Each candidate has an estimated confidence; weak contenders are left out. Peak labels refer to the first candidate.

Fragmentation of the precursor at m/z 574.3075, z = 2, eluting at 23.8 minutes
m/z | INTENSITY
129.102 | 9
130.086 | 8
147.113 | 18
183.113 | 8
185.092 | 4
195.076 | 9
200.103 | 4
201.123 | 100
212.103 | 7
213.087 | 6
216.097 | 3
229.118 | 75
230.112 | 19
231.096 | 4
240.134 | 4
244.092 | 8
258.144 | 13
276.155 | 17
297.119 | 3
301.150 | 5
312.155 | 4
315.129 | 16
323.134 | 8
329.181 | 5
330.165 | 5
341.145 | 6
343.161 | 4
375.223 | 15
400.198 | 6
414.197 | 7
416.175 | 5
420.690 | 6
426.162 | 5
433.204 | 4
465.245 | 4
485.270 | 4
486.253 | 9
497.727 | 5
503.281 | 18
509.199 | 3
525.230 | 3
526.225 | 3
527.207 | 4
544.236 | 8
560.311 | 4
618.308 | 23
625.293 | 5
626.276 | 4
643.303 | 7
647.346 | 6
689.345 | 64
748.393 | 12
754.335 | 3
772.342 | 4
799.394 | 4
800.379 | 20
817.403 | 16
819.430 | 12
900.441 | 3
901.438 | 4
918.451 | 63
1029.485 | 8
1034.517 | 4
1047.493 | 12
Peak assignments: b2-H2O+ 183.11, b2+ 201.12, int GTV-H2O 240.13, int GTV 258.14, int QAT 301.15, b3-NH3+ 312.16, b3+ 329.18, y9-H2O++ 465.25, y5+ 560.31, y6+ 647.35, y7+ 748.39, y8+ 819.43, y10+ 1034.52
Best hit: LSQATSGTVQR (99%)
PTMs: none
Formula: C46H82N16O18
Monoisotopic mass: 1146.5993 Da
Precursor error: +1.0 ppm
Matched intensity: 24%
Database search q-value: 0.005
Protein match: Uncharacterized protein (AXG93_1823s1020, A0A176VWK6)
Organism: Marchantia polymorpha
Precursor neutral mass: 1146.600 Da
Specificity: one end was not made by the enzyme

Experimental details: Biological source: Marchantia polymorpha. The digest was prepared with trypsin. Fragmentation: HCD; instrument: Orbitrap Exploris 480.